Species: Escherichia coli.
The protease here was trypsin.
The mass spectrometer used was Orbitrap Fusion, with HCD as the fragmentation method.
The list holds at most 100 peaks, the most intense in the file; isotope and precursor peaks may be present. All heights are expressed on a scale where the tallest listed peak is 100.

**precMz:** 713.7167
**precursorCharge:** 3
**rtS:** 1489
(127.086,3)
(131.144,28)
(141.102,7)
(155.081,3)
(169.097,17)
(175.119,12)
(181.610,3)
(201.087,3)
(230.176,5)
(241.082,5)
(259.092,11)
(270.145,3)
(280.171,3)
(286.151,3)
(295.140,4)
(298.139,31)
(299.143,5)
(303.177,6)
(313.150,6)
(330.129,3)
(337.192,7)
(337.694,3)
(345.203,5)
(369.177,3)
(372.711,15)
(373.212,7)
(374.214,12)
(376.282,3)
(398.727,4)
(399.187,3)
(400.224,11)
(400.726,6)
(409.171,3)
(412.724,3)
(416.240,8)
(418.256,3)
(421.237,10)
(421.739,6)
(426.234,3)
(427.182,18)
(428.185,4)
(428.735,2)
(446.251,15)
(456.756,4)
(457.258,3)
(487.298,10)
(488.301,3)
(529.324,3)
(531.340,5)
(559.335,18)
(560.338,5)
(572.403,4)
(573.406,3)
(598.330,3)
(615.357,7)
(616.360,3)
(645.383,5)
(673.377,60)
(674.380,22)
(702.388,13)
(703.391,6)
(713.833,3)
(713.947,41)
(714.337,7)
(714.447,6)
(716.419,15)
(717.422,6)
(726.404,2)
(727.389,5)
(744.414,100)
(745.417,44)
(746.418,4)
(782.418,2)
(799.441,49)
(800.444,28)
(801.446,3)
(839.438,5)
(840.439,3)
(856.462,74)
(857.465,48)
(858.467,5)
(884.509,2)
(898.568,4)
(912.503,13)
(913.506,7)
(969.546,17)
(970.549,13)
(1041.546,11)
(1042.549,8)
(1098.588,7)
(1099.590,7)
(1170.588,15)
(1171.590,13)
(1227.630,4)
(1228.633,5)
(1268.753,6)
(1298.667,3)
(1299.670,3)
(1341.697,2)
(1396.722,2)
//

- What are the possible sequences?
  [TMT6plex]-DTINAPAEELGPSQLAQR
ID confidence: firm

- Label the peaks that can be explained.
  y1 (175.119), y2 (303.177), y3 (374.214), y4 (487.298), y5 (615.357), y6 (702.388), y7 (799.441), y7^2 (400.224), y8 (856.462), y8^2 (428.735), y9 (969.546), y10 (1098.588), y11 (1227.630), y12 (1298.667), b4 (673.377), b5 (744.414), b7 (912.503), b8 (1041.546), b9 (1170.588), y2-NH3 (286.151), y5-NH3 (598.330), y7-NH3 (782.418), y8-NH3 (839.438), b5-H2O (726.404), b5-NH3 (727.389), a7 (884.509), internal-GP-CO (127.086), internal-AP-CO (141.102), internal-GP (155.081), internal-AP (169.097), internal-AE (201.087), internal-EE-H2O (241.082), internal-EE (259.092), internal-PSQ-H2O (295.140), internal-PAE (298.139), internal-PSQ (313.150), internal-AEE (330.129), internal-APAE (369.177), internal-PSQL (426.234), internal-PAEE (427.182), reporter ion (131.144), internal-PAE iso1 (299.143), y7^2 iso1 (400.726), internal-PAEE iso1 (428.185), y4 iso1 (488.301), y5 iso1 (616.360), b4 iso1 (674.380), y6 iso1 (703.391), b5 iso1 (745.417), b5 iso2 (746.418), y7 iso1 (800.444), y7 iso2 (801.446), y8-NH3 iso1 (840.439), y8 iso1 (857.465), y8 iso2 (858.467), b7 iso1 (913.506), y9 iso1 (970.549), b8 iso1 (1042.549), y10 iso1 (1099.590), b9 iso1 (1171.590), y11 iso1 (1228.633), y12 iso1 (1299.670)

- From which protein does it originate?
  Peptidase B (pepB, P58473), residues 112 to 129.

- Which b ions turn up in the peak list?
  b4, b5, b7, b8 and b9.